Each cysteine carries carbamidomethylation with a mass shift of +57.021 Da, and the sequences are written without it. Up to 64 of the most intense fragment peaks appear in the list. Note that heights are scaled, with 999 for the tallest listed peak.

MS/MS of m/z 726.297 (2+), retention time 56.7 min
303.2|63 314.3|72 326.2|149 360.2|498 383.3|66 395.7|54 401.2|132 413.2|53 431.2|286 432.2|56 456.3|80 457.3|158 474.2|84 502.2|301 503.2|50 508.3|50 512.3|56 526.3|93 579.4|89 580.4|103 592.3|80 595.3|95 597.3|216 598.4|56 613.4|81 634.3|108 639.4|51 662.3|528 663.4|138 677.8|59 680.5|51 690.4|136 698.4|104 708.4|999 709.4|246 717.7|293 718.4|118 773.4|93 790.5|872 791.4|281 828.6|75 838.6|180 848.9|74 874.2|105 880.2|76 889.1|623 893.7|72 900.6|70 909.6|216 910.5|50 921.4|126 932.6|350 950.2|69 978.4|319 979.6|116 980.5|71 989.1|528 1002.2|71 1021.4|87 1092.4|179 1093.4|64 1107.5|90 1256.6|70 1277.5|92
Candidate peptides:
#1 PSCEGMQCAAGQR | secure, 99%
Elemental formula: C54H90N20O21S3; Explained intensity: 43%; Bonds covered: 12 of 12; Source protein: IgGFc-binding protein (FCGBP, Q9Y6R7); Taxon: Homo sapiens; Observed mass: 1450.579 Da; Termini: one end was not made by the enzyme; Residues the ladder does not order: none
Fragment ions:
303.2|63(y2) 314.3|72(n/a) 326.2|149(n/a) 360.2|498(y3) 383.3|66(n/a) 395.7|54(y7 2+) 401.2|132(n/a) 413.2|53(y4-H2O) 431.2|286(y4) 432.2|56(y4 iso1) 456.3|80(b4-H2O) 457.3|158(n/a) 474.2|84(b4) 502.2|301(y5) 503.2|50(n/a) 508.3|50(n/a) 512.3|56(n/a) 526.3|93(n/a) 579.4|89(n/a) 580.4|103(n/a) 592.3|80(n/a) 595.3|95(n/a) 597.3|216(n/a) 598.4|56(n/a) 613.4|81(n/a) 634.3|108(y11 2+) 639.4|51(n/a) 662.3|528(y6) 663.4|138(y6 iso1) 677.8|59(y12 2+) 680.5|51(n/a) 690.4|136(n/a) 698.4|104(n/a) 708.4|999(n/a) 709.4|246(n/a) 717.7|293(n/a) 718.4|118(n/a) 773.4|93(y7-NH3 or b7-NH3) 790.5|872(y7) 791.4|281(y7 iso1) 828.6|75(n/a) 838.6|180(n/a) 848.9|74(n/a) 874.2|105(n/a) 880.2|76(n/a) 889.1|623(n/a) 893.7|72(n/a) 900.6|70(n/a) 909.6|216(n/a) 910.5|50(n/a) 921.4|126(y8) 932.6|350(n/a) 950.2|69(b8) 978.4|319(y9) 979.6|116(y9 iso1) 980.5|71(n/a) 989.1|528(n/a) 1002.2|71(n/a) 1021.4|87(b9) 1092.4|179(b10) 1093.4|64(b10 iso1) 1107.5|90(y10) 1256.6|70(n/a) 1277.5|92(b12)

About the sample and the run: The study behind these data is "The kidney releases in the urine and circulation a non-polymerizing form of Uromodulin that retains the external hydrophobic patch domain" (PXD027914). Sample origin: Homo sapiens. Sample details: method: Orbitrap Fusion Lumos, trypsin digest, CID. Digestion enzyme: trypsin. Ions fragmented via CID. Fragment tolerance: 0.5 m/z.